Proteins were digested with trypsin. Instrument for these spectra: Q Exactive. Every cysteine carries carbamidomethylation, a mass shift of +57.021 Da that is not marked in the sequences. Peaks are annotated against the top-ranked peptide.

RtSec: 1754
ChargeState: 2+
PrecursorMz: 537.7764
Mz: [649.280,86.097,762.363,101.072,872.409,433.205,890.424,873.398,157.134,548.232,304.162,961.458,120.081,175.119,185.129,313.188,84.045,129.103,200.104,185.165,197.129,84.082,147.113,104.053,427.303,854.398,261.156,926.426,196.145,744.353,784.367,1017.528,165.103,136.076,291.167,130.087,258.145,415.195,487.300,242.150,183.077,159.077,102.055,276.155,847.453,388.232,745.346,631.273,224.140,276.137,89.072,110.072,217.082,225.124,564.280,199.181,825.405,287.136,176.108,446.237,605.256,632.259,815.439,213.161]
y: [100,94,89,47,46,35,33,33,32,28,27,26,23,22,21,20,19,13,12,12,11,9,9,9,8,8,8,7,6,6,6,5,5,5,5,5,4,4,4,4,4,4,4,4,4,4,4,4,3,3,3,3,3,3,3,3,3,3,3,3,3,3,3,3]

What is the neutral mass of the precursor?
With 1.00728 as the proton mass, (m/z − 1.00728) × 2 = 1073.538 Da.

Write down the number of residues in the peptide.
It has 9 residues.

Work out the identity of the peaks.
175.119 -> y1 +R, 304.162 -> y2 +E, 433.205 -> y3 +E, 548.232 -> y4 +D, 649.280 -> y5 +T, 762.363 -> y6 +L, 890.424 -> y7 +Q, 961.458 -> y8 +A, 185.129 -> b2 +LA, 313.188 -> b3 +Q, 287.136 -> y2-NH3, 415.195 -> y3-H2O, 631.273 -> y5-H2O, 632.259 -> y5-NH3, 744.353 -> y6-H2O, 872.409 -> y7-H2O, 873.398 -> y7-NH3, 157.134 -> a2, 200.104 -> AQ internal, 217.082 -> TD internal, 242.150 -> QL internal, 84.045 -> E-H2O immonium, 86.097 -> L/I immonium, 101.072 -> Q immonium, 102.055 -> E immonium

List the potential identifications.
- LAQLTDEER (very strong, 99%)